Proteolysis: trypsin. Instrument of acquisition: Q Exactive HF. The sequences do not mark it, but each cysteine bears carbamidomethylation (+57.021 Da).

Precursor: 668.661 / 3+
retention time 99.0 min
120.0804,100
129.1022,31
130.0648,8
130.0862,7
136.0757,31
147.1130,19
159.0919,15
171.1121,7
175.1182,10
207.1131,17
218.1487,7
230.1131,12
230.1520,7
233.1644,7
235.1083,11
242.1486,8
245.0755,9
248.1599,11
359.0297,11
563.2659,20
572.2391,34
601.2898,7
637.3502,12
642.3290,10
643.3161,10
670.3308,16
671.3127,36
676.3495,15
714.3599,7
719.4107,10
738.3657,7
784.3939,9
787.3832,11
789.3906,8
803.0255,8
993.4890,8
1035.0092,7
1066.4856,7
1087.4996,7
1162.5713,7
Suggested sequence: TQIEELEDELQLTEDAK
Est. probability: 99%
Competing matches: none
Formula: C84H138N20O36; Backbone bonds with an ion: 8 of 16; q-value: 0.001; Observed mass: 2002.961 Da
Fragment annotation:
y1 147.1130
y2 218.1487
y5 563.2659
y6 676.3495
b2 230.1131
b5 601.2898
b6 714.3599
b9 1087.4996
y1-H2O 129.1022
y1-NH3 130.0862
y7-NH3 787.3832